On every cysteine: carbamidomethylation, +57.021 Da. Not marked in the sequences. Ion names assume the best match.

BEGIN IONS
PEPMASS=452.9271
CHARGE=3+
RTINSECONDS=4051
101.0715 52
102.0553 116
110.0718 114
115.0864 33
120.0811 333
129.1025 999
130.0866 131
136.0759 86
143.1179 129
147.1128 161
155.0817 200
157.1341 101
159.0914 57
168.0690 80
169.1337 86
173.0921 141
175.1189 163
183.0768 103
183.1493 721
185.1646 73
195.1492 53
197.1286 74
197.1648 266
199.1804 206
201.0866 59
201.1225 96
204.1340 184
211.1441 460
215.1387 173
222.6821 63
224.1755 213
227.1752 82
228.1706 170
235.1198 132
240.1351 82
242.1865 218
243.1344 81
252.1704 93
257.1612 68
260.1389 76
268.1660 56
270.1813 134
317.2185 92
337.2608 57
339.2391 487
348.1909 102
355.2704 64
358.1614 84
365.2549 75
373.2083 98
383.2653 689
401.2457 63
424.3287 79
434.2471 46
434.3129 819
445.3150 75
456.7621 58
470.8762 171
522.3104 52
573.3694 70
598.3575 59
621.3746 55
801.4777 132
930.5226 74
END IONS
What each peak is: 129.1025 -> y1-H2O; 204.1340 -> y2; 147.1128 -> y1; 173.0921 -> a2; 801.4777 -> y7; 130.0866 -> y1-NH3; 102.0553 -> a1; 183.0768 -> b2-H2O; 317.2185 -> y3; 445.3150 -> y4; 930.5226 -> y8; 573.3694 -> y5; 401.2457 -> y7²⁺; 201.0866 -> b2; 456.7621 -> y8-H2O²⁺; 101.0715 -> immonium Q; 522.3104 -> y9²⁺
Best match: EAILEDLQKIGK - 0.90
Mods: none
Chemical formula: C60H105N15O20
Explained intensity: 25%

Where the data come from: The sample was obtained from Homo sapiens. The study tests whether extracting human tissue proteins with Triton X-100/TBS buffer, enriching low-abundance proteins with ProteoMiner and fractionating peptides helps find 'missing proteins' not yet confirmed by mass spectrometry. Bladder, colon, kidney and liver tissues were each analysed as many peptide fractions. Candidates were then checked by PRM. Conditions of this sample: material: colon tissue; method: LC-MS/MS, Q Exactive HF. Protein cleavage by trypsin. Which fragmentation method? HCD.